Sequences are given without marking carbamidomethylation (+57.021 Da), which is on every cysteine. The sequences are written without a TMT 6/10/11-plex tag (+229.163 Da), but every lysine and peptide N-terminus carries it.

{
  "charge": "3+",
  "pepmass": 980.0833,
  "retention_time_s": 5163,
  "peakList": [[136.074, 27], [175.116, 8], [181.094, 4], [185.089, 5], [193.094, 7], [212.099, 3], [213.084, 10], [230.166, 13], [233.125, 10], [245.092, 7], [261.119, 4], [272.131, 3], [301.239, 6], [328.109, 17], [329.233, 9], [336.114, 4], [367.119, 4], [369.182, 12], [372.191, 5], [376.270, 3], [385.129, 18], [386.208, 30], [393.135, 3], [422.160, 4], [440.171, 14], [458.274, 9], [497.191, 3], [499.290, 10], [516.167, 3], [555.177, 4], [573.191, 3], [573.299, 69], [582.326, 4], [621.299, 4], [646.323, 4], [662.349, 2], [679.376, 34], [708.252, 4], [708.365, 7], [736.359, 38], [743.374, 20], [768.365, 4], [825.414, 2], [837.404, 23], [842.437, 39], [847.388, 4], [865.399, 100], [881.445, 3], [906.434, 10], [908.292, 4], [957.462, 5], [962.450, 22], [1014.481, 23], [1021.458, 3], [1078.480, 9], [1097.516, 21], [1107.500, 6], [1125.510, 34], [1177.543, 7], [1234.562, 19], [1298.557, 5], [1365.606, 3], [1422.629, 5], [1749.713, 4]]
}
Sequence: VEDYEPYPDDGMGYGDYPM(+15.99)LPNR, probability 99%
Monoisotopic mass: 2937.2676 Da
Share of listed intensity explained: 92%
Cleavages seen: 16 of 22
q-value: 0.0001
Measured neutral mass: 2937.228 Da
Assigned peaks:
mz,ion
136.074,immonium Y
175.116,y1
185.089,int. PD-CO
212.099,int. PN
213.084,int. PD
230.166,cleaved tag
233.125,int. PY-CO
245.092,int. PM(+15.99)
261.119,int. PY
272.131,y2-NH3
301.239,a1
328.109,int. PDD
329.233,b1
336.114,int. YGD
369.182,y3-NH3
372.191,y6²⁺
385.129,int. PDDG
386.208,y3
393.135,int. GYGD
458.274,b2
499.290,y4
516.167,int. PDDGM
573.191,int. PDDGMG
573.299,b3
582.326,y5-CH4SO
646.323,y5
679.376,y6-CH4SO
708.365,a4
736.359,b4
743.374,y6
837.404,a5
842.437,y7-CH4SO
847.388,b5-H2O
865.399,b5
906.434,y7
957.462,y8-CH4SO
962.450,b6
1014.481,y9-CH4SO
1021.458,y8
1078.480,y9
1097.516,a7
1107.500,b7-H2O
1125.510,b7
1177.543,y10-CH4SO
1234.562,y11-CH4SO
1298.557,y11
1365.606,y12-CH4SO
1422.629,y13-CH4SO
1749.713,y16-CH4SO

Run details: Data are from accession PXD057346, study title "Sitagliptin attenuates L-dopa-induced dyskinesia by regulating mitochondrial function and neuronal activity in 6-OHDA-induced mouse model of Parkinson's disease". The biological material was derived from Mus musculus. Sample details: run type: fraction series; material: striatum; mixed conditions: vehicle + L-dopa and sitagliptin + L-dopa; fraction: fraction 01. Digestion: trypsin. Mass spectrometer Orbitrap Exploris 240, fragmentation HCD.